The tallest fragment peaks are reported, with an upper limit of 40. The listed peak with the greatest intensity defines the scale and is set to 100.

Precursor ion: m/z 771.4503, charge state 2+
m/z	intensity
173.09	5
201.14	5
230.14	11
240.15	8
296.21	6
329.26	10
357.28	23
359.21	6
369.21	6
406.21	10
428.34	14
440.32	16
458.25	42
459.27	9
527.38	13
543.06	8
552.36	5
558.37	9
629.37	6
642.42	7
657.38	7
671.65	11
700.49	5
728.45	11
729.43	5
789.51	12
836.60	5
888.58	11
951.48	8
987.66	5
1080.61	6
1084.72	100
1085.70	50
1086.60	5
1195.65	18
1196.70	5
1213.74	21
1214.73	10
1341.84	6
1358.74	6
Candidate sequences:
1) VTKEPVVFDVAPLK - 0.50
2) VTKEPVVFDVAPIK - 0.50
Leucine and isoleucine cannot be told apart here.
What each peak is for the leading candidate: a2 (173.09), b2 (201.14), b3 (329.26), y3 (357.28), y4 (428.34), b4-H2O (440.32), b4 (458.25), b4 iso1 (459.27), y5 (527.38), y10 2+ (543.06), y6 (642.42), y12 2+ (671.65), y7 (789.51), y8 (888.58), y9 (987.66), y10 (1084.72), y10 iso1 (1085.70), y11-H2O (1195.65), y11 (1213.74), y11 iso1 (1214.73), y12 (1341.84)

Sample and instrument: Sample details: organism: enrichment culture (Acetobacterium wieringae and Comamonas sp.); material: cells; medium: H2/bicarbonate minimal medium; treatment: isoprene; time: 10 days. The protease here was trypsin. The measurements used Orbitrap Fusion Lumos as the mass spectrometer and HCD for fragmentation. Fragment m/z values are accurate only to about 0.5.